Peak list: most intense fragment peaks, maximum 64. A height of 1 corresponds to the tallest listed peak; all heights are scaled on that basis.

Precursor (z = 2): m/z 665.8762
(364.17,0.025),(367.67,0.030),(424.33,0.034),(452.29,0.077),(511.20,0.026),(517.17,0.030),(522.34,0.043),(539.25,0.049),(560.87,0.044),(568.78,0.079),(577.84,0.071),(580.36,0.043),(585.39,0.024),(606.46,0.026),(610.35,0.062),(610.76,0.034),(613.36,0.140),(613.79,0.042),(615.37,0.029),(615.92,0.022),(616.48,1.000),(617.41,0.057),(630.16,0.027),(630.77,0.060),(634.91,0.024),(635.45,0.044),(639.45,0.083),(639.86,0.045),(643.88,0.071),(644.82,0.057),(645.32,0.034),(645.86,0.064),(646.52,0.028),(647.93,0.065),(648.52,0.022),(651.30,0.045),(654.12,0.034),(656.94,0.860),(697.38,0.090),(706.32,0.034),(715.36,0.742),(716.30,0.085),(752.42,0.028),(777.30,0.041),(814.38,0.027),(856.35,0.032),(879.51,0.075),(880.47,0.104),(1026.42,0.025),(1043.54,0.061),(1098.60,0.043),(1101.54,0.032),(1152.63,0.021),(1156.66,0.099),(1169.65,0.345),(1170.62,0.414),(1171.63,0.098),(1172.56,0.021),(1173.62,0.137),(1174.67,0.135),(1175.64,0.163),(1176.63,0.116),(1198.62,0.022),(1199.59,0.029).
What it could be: {"(+304.21)-FQATQYIR": 0.99}
PTMs: a TMTpro tag on the N-terminus
Molecular formula: C55[13C]7H96N14[15N]2O16
Calculated monoisotopic mass: 1329.7366 Da
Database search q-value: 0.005
Identified fragments: 424.33 a1, 452.29 b1, 580.36 b2, 651.30 b3, 656.94 precursor-H2O²⁺, 752.42 b4, 879.51 y7, 880.47 b5, 1043.54 b6, 1156.66 b7

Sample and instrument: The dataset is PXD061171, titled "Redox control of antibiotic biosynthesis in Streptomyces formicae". Taxonomy: Streptomyces formicae. Recorded for this sample: material: whole-cell biomass; medium: SFM agar; time: 5 days growth. Proteolysis was carried out with trypsin. Mass spectrometer: Orbitrap Eclipse. Fragmentation method: CID. The fragment scans are low resolution (about ±0.5 m/z).